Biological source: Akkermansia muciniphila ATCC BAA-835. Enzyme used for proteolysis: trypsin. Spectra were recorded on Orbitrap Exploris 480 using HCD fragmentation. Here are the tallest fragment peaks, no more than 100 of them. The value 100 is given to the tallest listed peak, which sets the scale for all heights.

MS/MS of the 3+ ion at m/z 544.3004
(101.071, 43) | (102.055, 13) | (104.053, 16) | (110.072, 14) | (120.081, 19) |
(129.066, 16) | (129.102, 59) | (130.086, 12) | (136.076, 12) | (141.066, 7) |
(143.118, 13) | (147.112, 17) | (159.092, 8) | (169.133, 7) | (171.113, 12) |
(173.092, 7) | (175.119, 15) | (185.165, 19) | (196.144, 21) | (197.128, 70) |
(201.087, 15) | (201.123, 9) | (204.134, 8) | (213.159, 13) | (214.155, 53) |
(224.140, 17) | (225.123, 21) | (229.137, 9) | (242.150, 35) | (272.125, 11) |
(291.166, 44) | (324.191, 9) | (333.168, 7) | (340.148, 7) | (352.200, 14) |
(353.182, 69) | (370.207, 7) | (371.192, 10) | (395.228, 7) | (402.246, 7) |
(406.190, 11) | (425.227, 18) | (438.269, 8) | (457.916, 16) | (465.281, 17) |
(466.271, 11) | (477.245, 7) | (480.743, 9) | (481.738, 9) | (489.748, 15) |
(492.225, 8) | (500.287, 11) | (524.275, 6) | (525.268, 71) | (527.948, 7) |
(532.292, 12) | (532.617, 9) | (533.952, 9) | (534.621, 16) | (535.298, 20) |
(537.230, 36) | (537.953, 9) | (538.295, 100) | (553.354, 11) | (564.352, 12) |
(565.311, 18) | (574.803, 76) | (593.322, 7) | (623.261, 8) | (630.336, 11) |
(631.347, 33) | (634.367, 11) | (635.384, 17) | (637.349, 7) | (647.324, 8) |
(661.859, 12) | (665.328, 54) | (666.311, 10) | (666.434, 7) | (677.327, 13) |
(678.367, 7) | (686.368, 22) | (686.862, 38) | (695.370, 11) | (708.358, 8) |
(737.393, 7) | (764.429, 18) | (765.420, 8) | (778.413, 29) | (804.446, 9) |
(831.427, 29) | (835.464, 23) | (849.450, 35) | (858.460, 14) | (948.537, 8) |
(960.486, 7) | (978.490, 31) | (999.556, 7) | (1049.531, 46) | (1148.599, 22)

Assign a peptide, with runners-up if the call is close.
QLQIVAEAIKMDSGK
Reliability: firm, 99%

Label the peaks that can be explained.
147.112: y1 +K | 204.134: y2 +G | 291.166: y3 +S | 406.190: y4 +D | 537.230: y5 +M | 665.328: y6 +K | 333.168: y6^2 | 778.413: y7 +I | 849.450: y8 +A | 425.227: y8^2 | 978.490: y9 +E | 489.748: y9^2 | 1049.531: y10 +A | 525.268: y10^2 | 1148.599: y11 +V | 574.803: y11^2 | 631.347: y12^2 +I | 695.370: y13^2 +Q | 242.150: b2 +QL | 370.207: b3 +Q | 129.102: y1-H2O | 130.086: y1-NH3 | 647.324: y6-H2O | 960.486: y9-H2O | 480.743: y9-H2O^2 | 686.368: y13-H2O^2 | 686.862: y13-NH3^2 | 224.140: b2-H2O | 225.123: b2-NH3 | 352.200: b3-H2O | 353.182: b3-NH3 | 465.281: b4-H2O | 466.271: b4-NH3 | 564.352: b5-H2O | 635.384: b6-H2O | 764.429: b7-H2O | 765.420: b7-NH3 | 835.464: b8-H2O | 661.859: b12-H2O^2 | 101.071: a1 | 214.155: a2 | 538.295: precursor-H2O^3 | 143.118: internal-VA-CO | 171.113: internal-VA | 173.092: internal-AE-CO | 185.165: internal-IV-CO | 201.087: internal-AE | 213.159: internal-IV | 272.125: internal-AEA | 371.192: internal-VAEA | 102.055: imm E | 104.053: imm M

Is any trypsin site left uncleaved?
1 missed: after K10.

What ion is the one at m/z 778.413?
At m/z 778.413: y7, corresponding to the last 7 residues (IKMDSGK), charge 1+.

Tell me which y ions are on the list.
y1, y2, y3, y4, y5, y6, y7, y8, y9, y10, y11, y12 and y13.

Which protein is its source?
OmpA/MotB domain protein (Amuc_0682, B2UPY4), residues 344 to 358.